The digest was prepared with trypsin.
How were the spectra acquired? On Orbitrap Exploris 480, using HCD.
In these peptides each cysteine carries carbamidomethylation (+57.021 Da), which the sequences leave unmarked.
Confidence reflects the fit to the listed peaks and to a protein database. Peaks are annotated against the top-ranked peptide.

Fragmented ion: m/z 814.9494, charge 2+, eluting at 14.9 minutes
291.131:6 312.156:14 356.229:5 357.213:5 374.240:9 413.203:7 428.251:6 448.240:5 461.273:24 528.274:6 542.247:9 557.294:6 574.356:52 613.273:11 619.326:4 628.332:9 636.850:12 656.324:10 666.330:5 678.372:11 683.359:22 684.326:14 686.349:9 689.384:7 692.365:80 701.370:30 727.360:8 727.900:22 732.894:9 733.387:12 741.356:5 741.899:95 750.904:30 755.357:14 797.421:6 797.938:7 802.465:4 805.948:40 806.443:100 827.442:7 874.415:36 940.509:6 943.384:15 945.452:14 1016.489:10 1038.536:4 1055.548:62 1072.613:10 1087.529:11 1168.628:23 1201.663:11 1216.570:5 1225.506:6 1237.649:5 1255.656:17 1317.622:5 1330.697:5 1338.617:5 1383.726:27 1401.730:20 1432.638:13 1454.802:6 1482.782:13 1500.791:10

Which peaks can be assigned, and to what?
{"356.229": "y3-18", "357.213": "y3-17", "374.240": "y3", "428.251": "b4", "461.273": "y4", "528.274": "b9(2+)", "557.294": "b5", "574.356": "y5", "619.326": "b11-18(2+)", "628.332": "b11(2+)", "683.359": "b12-18(2+)", "689.384": "y6", "692.365": "b12(2+)", "701.370": "y12(2+)", "732.894": "b13-18(2+)", "733.387": "b13-17(2+)", "741.899": "b13(2+)", "750.904": "y13(2+)", "802.465": "y7", "805.948": "precursor-18(2+)", "806.443": "precursor-17(2+)", "827.442": "b7", "940.509": "b8", "1038.536": "b9-17", "1055.548": "b9", "1072.613": "y9", "1168.628": "b10", "1201.663": "y10", "1237.649": "b11-18", "1255.656": "b11", "1330.697": "y11", "1383.726": "b12", "1401.730": "y12", "1454.802": "a13", "1482.782": "b13", "1500.791": "y13"}

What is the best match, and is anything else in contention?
{"KVAEENRLDISQVK": "confident, 99%"}

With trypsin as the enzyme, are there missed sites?
2; cleavage was missed after K1 and R7.